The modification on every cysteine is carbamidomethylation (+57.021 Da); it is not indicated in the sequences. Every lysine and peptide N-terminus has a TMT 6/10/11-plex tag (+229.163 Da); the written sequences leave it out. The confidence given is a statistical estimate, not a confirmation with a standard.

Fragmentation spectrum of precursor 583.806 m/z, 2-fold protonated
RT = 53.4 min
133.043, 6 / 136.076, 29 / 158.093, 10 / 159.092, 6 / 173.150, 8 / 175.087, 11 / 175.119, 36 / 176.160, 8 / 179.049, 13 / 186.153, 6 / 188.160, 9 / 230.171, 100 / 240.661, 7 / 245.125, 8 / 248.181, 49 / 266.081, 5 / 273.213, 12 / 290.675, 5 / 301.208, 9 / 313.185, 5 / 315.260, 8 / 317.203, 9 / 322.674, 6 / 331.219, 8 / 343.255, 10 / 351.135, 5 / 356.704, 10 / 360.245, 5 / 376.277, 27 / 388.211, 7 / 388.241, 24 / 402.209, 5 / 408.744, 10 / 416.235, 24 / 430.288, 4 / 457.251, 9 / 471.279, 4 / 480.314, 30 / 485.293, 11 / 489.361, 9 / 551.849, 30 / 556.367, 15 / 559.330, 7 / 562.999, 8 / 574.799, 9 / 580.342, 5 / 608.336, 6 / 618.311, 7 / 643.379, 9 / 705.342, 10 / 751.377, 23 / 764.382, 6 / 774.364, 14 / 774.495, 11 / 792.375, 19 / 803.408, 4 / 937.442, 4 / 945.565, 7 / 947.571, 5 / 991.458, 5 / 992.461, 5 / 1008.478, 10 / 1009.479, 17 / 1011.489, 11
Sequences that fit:
  ADW(+15.99)SSLSR (high, 90%)
PTMs: oxidation on W3
Molecular formula: C47[13C]4H80N13[15N]O17
Share of listed intensity explained: 39%
Backbone bonds with an ion: 6 of 7
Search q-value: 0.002
Neutral mass: 1165.597 Da
Ions assigned:
158.093  y1-17
159.092  W immonium
175.119  y1
230.171  intact tag
245.125  y2-17
273.213  a1
301.208  b1
388.241  a2
416.235  b2
574.799  precursor-18^2
618.311  b3
705.342  b4
751.377  y6
764.382  a5
774.364  b5-18
792.375  b5

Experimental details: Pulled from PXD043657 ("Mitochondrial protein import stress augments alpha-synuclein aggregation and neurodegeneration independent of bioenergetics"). The sample originates from Mus musculus. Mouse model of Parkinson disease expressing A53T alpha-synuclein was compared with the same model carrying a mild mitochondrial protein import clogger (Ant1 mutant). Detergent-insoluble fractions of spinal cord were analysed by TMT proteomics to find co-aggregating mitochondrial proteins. Sample conditions: material: spinal cord, Triton X-100 insoluble fraction; extract: 0.5% Triton X-100 insoluble fraction. Protease: trypsin. Run on Orbitrap Fusion Lumos.